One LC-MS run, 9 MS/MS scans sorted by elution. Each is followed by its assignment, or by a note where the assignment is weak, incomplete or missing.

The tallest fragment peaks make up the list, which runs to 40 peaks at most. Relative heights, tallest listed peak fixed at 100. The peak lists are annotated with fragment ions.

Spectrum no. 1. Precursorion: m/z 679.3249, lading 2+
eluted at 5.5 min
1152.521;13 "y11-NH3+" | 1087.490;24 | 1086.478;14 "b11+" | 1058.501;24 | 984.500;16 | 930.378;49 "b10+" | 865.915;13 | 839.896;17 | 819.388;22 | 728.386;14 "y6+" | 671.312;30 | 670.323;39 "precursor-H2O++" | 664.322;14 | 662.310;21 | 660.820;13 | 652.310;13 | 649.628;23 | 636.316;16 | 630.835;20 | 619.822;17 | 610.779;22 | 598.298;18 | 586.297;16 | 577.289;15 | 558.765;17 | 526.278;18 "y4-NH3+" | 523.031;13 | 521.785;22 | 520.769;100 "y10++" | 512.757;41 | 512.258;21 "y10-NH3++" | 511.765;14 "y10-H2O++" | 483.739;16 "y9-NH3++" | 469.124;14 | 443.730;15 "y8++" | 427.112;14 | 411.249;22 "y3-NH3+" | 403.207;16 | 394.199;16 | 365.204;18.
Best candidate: STEGPGTGQDRPR
Confidence: very likely, 90%

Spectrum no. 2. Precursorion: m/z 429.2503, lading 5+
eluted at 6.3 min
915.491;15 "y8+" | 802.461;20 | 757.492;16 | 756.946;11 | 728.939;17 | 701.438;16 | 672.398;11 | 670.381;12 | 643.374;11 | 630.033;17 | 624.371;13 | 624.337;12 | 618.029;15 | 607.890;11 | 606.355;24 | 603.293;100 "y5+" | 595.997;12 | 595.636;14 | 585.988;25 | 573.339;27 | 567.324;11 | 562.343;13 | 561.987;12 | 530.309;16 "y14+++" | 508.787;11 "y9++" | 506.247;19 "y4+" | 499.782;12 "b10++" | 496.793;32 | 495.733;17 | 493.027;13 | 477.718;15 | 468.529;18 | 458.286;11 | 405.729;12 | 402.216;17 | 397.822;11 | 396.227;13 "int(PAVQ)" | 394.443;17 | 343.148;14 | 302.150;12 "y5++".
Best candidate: SAPAVQTKSKKTLAKPNMKN
Confidence: very likely, 90%

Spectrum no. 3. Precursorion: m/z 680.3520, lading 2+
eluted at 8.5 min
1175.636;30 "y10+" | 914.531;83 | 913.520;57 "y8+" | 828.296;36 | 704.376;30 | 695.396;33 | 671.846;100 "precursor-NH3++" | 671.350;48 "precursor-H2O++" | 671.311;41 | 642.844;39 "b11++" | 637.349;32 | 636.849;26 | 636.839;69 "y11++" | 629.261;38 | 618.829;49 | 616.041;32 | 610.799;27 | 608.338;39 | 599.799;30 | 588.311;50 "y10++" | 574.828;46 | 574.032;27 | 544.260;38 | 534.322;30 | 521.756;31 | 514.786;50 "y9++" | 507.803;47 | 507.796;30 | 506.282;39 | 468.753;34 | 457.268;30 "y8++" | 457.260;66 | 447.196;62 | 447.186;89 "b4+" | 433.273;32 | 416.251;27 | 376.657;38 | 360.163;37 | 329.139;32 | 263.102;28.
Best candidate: SPFDPDNKRVKG
Confidence: very likely, 90%

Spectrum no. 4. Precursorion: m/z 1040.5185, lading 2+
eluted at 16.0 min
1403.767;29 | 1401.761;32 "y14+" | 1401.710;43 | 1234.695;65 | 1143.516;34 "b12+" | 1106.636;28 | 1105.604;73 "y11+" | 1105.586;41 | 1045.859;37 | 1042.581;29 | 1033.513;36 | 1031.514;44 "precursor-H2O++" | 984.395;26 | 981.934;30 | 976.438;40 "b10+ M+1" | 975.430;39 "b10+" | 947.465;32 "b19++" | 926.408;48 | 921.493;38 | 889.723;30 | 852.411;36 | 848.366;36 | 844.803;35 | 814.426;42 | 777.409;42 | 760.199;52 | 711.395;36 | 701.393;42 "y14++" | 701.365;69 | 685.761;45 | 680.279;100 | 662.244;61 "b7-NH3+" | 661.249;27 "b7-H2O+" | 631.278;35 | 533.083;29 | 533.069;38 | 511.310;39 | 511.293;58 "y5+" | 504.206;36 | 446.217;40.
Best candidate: FSGGNSEPAQPAVQQAPARPA
Confidence: very likely, 90%

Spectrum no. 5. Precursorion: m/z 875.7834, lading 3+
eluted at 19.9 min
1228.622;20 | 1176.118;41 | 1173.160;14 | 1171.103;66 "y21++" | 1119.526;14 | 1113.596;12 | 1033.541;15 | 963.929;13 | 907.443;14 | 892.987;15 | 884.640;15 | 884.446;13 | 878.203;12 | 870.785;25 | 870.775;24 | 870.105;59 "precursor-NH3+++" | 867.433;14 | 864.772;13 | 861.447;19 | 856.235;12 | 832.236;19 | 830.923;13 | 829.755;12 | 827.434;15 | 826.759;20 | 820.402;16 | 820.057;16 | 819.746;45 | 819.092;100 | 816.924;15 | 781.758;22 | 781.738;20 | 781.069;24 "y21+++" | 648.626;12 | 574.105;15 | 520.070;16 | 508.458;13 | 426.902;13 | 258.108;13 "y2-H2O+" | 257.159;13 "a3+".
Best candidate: VANPNSAIFGGARPREEVVQKEQE
Confidence: toss-up, 60%
Also possible: anything else (toss-up, 40%)

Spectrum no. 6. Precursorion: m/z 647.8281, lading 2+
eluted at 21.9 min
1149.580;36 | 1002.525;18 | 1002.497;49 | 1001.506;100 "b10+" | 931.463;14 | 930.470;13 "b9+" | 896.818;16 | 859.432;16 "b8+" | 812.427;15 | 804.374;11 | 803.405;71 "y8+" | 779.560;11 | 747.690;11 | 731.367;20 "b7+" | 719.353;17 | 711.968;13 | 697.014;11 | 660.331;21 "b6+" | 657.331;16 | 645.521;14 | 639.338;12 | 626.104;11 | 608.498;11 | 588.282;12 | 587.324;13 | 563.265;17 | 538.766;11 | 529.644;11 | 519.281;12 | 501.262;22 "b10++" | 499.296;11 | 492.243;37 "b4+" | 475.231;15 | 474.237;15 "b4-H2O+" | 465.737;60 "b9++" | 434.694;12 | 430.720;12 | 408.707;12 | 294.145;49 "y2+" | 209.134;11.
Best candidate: KDFTPAAQAAFQ
Confidence: near certain, 99%

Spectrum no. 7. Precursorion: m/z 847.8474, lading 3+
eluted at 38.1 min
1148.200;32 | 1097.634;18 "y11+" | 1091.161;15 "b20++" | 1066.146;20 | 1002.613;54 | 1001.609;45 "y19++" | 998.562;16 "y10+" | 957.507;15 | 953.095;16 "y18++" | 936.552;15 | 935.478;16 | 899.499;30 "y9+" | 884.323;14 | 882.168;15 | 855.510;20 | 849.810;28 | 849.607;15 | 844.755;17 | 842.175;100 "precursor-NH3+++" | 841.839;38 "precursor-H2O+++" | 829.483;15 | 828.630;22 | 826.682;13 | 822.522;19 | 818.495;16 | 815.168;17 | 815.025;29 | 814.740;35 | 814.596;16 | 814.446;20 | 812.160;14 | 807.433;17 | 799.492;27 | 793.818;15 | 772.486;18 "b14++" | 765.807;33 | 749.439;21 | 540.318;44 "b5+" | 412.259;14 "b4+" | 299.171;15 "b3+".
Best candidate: QGLLQPEKPIVLKVVPRDAVITGA
Confidence: toss-up, 45%
Also possible: QGILQPEKPIVLKVVPRDAVITGA (toss-up, 45%)

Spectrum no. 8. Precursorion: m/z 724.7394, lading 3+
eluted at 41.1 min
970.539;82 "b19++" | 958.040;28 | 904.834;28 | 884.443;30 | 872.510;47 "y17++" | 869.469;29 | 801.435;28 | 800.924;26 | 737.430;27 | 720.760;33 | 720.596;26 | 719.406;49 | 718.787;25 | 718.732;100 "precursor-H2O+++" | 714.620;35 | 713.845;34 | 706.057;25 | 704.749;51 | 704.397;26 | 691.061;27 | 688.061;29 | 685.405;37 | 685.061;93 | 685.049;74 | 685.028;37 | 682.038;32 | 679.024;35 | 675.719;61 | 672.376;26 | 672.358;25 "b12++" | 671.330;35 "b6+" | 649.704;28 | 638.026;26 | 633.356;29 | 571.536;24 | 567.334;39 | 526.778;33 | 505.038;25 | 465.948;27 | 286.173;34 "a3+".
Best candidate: (ac)-ATVDLEKLRMSGAGKAIGVLT
Confidence: toss-up, 60%
Also possible: anything else (toss-up, 40%)

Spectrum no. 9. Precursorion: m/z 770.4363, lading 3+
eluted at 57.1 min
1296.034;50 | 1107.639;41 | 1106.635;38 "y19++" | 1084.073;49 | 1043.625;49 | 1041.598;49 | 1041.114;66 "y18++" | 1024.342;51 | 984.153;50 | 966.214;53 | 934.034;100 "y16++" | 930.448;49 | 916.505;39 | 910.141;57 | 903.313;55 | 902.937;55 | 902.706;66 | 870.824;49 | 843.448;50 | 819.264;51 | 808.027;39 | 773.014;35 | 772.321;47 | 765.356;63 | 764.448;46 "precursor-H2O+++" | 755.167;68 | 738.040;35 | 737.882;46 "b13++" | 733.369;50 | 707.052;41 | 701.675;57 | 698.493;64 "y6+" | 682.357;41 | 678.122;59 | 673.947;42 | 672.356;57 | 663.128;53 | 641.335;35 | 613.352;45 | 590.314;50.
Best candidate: PMTLGYWDIRGLAHAIRLLL
Confidence: very likely, 90%

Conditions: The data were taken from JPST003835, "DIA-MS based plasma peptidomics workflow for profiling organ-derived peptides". The sample originates from Mus musculus. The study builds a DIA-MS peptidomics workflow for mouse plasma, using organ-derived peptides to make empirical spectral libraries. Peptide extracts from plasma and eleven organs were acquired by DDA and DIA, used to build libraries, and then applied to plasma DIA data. Sample conditions: material: liver; extract: endogenous peptide extract. Digestion: none; peptides measured without protease treatment. Measurements were performed with timsTOF HT as the instrument.